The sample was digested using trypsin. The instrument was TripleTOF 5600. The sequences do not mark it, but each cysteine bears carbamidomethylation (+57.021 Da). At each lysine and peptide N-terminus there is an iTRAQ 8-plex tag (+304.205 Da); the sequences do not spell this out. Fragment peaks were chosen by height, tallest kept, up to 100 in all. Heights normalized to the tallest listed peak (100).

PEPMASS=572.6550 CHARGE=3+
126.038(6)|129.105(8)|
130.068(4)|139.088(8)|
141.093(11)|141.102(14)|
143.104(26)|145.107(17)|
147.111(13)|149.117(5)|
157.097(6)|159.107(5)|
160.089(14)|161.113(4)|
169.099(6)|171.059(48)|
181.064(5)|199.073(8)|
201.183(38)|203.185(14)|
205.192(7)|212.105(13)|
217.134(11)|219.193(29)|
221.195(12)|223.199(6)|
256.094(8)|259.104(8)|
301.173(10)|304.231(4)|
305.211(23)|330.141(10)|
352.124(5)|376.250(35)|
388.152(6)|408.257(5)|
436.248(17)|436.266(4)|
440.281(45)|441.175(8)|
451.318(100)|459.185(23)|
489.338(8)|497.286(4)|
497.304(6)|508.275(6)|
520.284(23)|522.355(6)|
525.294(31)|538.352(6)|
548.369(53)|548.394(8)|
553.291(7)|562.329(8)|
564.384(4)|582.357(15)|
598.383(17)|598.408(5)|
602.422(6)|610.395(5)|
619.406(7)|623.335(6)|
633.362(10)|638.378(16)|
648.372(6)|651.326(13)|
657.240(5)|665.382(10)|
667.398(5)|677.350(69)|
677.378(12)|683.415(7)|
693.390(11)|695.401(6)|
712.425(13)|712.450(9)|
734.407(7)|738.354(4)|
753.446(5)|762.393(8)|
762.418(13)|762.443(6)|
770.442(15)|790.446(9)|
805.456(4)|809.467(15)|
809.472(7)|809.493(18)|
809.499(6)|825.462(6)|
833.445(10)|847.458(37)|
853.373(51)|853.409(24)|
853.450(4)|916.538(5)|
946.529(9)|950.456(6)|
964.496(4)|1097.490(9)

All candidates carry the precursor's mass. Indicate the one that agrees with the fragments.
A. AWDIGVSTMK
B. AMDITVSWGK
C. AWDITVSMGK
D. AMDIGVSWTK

A - AWDIGVSTMK. b and y ions that find a matching peak: 10 for A, 2 for B, 5 for C and 3 for D.

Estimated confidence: 0.99
Annotated peaks:
* 305.211 = whole tag
* 376.250 = b1
* 451.318 = y1
* 562.329 = b2
* 582.357 = y2
* 677.350 = b3
* 683.415 = y3
* 762.443 = a4
* 770.442 = y4
* 790.446 = b4
* 847.458 = b5
* 946.529 = b6